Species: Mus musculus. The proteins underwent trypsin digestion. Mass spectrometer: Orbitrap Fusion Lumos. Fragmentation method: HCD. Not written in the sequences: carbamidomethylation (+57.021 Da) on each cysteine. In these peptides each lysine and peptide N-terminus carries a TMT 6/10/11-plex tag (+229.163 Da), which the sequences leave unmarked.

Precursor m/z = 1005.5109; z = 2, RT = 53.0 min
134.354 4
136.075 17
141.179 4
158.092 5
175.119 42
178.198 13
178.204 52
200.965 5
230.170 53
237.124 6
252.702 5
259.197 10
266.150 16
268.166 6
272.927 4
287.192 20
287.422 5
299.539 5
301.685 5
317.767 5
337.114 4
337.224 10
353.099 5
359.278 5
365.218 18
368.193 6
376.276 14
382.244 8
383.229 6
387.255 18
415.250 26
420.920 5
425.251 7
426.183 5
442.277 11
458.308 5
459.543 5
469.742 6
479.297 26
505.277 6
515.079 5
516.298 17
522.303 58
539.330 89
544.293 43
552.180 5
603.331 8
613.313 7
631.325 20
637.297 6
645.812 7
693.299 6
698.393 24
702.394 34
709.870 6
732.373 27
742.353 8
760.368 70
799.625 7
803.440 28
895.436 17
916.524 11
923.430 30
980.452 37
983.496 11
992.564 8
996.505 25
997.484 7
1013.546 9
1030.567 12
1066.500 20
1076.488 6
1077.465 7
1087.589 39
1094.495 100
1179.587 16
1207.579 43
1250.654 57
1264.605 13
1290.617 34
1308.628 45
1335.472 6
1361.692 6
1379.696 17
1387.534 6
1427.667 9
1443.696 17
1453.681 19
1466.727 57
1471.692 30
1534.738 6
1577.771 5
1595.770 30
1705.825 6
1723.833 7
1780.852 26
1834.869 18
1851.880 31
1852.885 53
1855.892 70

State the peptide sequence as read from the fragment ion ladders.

Precursor (2+) at m/z 1005.5109: neutral mass 2009.007 Da.

y ladder as read from the C-terminus, with water plus a proton (19.018) as the base:
y1 175.119: +156.101 = R
y 442.277: +267.158 = residues not identified by this step
y 539.330: +97.053 = P
y 702.394: +163.064 = Y
y 803.440: +101.046 = T
y 916.524: +113.084 = L/I
y 1030.567: +114.043 = N
y 1087.589: +57.022 = G
y 1250.654: +163.065 = Y
y 1379.696: +129.042 = E
y 1466.727: +87.031 = S
y 1595.770: +129.043 = E
y 1723.833: +128.063 = Q
Remainder from the last y ion to MH+: 286.18 = G with the terminal +229.16

Reading from the N-terminal end, the b series starts at a proton (1.007):
b1 287.192: +286.185 = G with the terminal +229.16
b2 415.250: +128.058 = Q
b3 544.293: +129.043 = E
b4 631.325: +87.032 = S
b5 760.368: +129.043 = E
b6 923.430: +163.062 = Y
b7 980.452: +57.022 = G
b8 1094.495: +114.043 = N
b9 1207.579: +113.084 = L/I
b10 1308.628: +101.049 = T
b11 1471.692: +163.064 = Y

Combined: GQESEYGNLTYP<gap 267.158>R. These steps give only the mass of each gap. L stands for leucine or isoleucine, which have the same mass.

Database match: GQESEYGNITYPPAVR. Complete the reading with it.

The gap of 267.158 is PAV, calculated 267.158.
Peptide mass: 2009.006 Da (calculated).

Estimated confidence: 99%
Annotation:
  136.08 Y immonium
  158.09 y(1)-17
  175.12 y(1)
  230.17 cleaved tag
  259.20 a(1)
  266.15 int PPA
  268.17 int PAV
  287.19 b(1)
  365.22 int PPAV
  387.26 a(2)
  415.25 b(2)
  425.25 y(4)-17
  442.28 y(4)
  516.30 a(3)
  522.30 y(5)-17
  539.33 y(5)
  544.29 b(3)
  603.33 a(4)
  613.31 b(4)-18
  631.33 b(4)
  702.39 y(6)
  732.37 a(5)
  742.35 b(5)-18
  760.37 b(5)
  803.44 y(7)
  895.44 a(6)
  916.52 y(8)
  923.43 b(6)
  980.45 b(7)
  996.51 prec-18^2
  1013.55 y(9)-17
  1030.57 y(9)
  1066.50 a(8)
  1076.49 b(8)-18
  1077.47 b(8)-17
  1087.59 y(10)
  1094.50 b(8)
  1179.59 a(9)
  1207.58 b(9)
  1250.65 y(11)
  1290.62 b(10)-18
  1308.63 b(10)
  1361.69 y(12)-18
  1379.70 y(12)
  1443.70 a(11)
  1453.68 b(11)-18
  1466.73 y(13)
  1471.69 b(11)
  1577.77 y(14)-18
  1595.77 y(14)
  1705.83 y(15)-18
  1723.83 y(15)